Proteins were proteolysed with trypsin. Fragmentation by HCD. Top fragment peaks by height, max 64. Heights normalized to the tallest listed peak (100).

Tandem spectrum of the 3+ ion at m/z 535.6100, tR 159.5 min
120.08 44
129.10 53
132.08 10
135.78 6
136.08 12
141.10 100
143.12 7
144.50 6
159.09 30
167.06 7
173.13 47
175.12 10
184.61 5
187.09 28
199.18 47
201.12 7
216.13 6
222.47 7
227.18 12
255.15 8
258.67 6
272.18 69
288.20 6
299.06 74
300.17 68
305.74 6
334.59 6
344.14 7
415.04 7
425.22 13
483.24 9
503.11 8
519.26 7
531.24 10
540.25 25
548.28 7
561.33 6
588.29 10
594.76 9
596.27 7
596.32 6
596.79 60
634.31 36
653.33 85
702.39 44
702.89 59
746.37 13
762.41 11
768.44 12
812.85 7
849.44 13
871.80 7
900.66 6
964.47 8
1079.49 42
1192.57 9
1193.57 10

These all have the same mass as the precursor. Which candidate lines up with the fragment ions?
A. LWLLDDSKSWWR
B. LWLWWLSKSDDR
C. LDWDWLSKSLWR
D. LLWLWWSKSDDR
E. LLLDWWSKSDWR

(A)
The b and y ion matches total 13 for A, 6 for B, 2 for C, 7 for D and 4 for E.

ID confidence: 0.90
Fragment matches: y10(2+) (653.33), a2 (272.18), b2 (300.17), y9(2+) (596.79), internal LL-28 (199.18), y8 (1079.49), y4 (634.31), Imm-W (159.09), y8(2+) (540.25), y6 (849.44), y11(2+) (746.37), y6(2+) (425.22), internal LL (227.18), y5 (762.41), y1 (175.12), y9 13C (1193.57), y8-18(2+) (531.24), internal KSWW (588.29), y9 (1192.57), y7 (964.47), internal LDD (344.14), internal SK (216.13)